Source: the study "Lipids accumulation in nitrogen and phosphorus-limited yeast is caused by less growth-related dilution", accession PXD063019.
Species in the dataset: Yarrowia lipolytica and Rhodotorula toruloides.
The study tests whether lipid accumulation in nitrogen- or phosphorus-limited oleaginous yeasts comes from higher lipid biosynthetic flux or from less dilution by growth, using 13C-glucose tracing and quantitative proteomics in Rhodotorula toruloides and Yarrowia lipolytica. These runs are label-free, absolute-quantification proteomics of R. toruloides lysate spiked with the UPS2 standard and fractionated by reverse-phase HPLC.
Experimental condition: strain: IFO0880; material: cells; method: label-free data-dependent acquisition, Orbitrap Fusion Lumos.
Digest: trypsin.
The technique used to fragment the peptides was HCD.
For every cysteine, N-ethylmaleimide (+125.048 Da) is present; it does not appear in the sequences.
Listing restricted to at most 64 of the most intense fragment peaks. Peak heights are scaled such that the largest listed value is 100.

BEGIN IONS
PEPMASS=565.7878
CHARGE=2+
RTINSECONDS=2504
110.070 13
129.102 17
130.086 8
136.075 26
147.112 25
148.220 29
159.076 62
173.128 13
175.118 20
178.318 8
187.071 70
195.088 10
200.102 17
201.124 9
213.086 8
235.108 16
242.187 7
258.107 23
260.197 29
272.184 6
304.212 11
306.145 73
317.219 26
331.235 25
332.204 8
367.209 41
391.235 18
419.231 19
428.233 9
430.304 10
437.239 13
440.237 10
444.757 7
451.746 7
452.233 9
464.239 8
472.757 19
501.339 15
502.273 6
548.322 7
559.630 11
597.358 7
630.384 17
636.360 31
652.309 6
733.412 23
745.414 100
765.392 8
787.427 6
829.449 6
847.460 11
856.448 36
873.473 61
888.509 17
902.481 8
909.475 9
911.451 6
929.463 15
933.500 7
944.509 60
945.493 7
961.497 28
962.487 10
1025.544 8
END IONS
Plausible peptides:
1. DAAQDEALGLK | almost certain, 99%
Modifications: none
Chemical formula: C47H79N13O19
Precursor error: -0.4 ppm
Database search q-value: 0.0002
Marked peaks: 147.11 [y1]; 260.20 [y2]; 317.22 [y3]; 430.30 [y4]; 501.34 [y5]; 630.38 [y6]; 745.41 [y7]; 873.47 [y8]; 437.24 [y8(2+)]; 944.51 [y9]; 472.76 [y9(2+)]; 187.07 [b2]; 258.11 [b3]; 129.10 [y1-18]; 130.09 [y1-17]; 242.19 [y2-18]; 856.45 [y8-17]; 428.23 [y8-18(2+)]; 464.24 [y9-17(2+)]; 159.08 [a2]; 200.10 [int AQ]